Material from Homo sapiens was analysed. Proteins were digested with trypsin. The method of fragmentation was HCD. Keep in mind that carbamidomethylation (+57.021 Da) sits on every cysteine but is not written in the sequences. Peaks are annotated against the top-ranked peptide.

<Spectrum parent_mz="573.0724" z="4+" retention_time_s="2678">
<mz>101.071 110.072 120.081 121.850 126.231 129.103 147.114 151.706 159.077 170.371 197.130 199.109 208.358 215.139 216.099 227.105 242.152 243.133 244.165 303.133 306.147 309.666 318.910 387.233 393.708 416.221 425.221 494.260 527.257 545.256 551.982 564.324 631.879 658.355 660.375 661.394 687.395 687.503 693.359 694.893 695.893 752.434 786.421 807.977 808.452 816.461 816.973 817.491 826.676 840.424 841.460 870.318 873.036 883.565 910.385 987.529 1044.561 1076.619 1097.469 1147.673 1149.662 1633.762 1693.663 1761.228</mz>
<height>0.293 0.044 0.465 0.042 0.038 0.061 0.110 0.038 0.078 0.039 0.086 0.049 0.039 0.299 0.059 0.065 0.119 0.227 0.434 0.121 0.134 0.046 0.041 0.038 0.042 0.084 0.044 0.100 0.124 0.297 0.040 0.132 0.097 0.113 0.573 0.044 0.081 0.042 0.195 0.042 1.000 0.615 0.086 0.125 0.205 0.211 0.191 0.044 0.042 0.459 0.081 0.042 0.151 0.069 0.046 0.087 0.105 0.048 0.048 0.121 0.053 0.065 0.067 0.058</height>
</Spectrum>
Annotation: y1+ +K at 147.114; y2+ +P at 244.165; y11++ at 660.375; y12++ +A at 695.893; y13++ +I at 752.434; y14++ +Q at 816.461; b2+ +LE at 243.133; b5+ +SSQ at 545.256; y1-H2O+ at 129.103; a2+ at 215.139; int(SQ) at 216.099; int(QL) at 242.152; imm. Q at 101.071; imm. H at 110.072
ID: LESSQLQIAGLEHLRELQPK
Conf.: fairly confident, 90%
PTMs: none | Chemical formula: C100H169N29O32 | Precursor error: +5.1 ppm | Organism: Homo sapiens | Precursor neutral mass: 2288.260 Da